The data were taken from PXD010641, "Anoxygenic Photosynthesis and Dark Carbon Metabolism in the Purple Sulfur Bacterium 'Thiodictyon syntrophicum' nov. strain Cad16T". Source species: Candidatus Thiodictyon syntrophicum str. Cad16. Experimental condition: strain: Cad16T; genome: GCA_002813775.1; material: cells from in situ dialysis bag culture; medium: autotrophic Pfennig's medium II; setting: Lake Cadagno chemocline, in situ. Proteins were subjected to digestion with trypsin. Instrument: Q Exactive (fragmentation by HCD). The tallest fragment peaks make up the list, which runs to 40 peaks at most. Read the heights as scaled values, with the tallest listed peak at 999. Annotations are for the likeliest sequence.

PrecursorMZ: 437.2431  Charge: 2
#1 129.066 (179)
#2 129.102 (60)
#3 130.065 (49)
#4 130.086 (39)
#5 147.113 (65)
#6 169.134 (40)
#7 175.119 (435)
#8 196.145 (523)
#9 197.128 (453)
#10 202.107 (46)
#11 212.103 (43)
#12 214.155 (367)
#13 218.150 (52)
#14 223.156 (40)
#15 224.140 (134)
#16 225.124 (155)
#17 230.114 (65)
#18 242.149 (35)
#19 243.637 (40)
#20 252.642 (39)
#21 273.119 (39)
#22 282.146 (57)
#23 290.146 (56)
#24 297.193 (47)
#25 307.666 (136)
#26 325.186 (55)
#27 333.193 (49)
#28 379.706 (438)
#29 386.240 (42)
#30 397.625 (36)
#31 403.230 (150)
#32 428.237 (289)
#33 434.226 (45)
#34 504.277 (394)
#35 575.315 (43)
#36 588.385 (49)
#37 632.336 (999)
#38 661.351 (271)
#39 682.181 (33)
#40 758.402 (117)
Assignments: [(175.119, "y1 +R"), (290.146, "y2 +D"), (403.230, "y3 +L"), (504.277, "y4 +T"), (252.642, "y4^2"), (575.315, "y5 +A"), (632.336, "y6 +G"), (242.149, "b2 +QI"), (273.119, "y2-NH3"), (243.637, "y4-H2O^2"), (307.666, "y6-H2O^2"), (224.140, "b2-H2O"), (225.124, "b2-NH3"), (282.146, "b3-NH3"), (214.155, "a2"), (428.237, "precursor-H2O^2"), (129.066, "int GA"), (212.103, "int GAT-H2O"), (230.114, "int GAT")]
Ranking: {"QIGATLDR": 0.99}
Molecular formula: C36H64N12O13 | Precursor mass error: +0.1 ppm | Intensity explained: 59% | Source protein: Glutamate synthase [NADPH] large chain (THSYN_03205, A0A2K8U3T4) | Observed mass: 872.472 Da | Residues whose order the peaks leave open: Q1-I2